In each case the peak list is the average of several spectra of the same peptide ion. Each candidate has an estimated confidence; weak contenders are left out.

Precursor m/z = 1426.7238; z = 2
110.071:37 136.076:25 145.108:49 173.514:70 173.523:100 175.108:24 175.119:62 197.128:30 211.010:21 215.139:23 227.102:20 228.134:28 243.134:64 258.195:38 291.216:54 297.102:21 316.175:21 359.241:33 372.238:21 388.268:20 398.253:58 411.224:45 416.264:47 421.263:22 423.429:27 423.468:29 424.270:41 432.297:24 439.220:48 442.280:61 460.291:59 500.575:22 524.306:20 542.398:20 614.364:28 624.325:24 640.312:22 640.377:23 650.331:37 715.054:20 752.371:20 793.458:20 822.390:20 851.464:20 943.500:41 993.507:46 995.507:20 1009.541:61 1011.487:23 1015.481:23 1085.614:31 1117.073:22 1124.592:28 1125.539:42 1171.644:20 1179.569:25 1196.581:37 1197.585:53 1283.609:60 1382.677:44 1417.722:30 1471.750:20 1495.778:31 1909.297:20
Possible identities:
* (+144.10)-LTTPTYGDLNHLVSATMSGVTTC(+57.02)LR: 0.90
Formula: C119[13C]3H202N33[15N]O40S2; Monoisotopic mass: 2851.4330 Da; Explained intensity: 37%; Residues whose order the peaks leave open: P4-D8, L9-H11, T16-V20, T21-L24
Explained peaks: imm(H) (110.071), imm(Y) (136.076), intact tag (145.108), y1 (175.119), b1 (258.195), b2 (359.241), a3 (432.297), b3-H2O (442.280), b3 (460.291), b5-H2O (640.377), y5 (650.331), b8 (993.507), y10 (1125.539), y11-NH3 (1179.569), y11 (1196.581), y11 iso1 (1197.585), y12 (1283.609), y13 (1382.677), precursor-H2O^2+ (1417.722), y14 (1495.778)

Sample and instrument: organism=Plasmodium falciparum. Peptides were fragmented with HCD.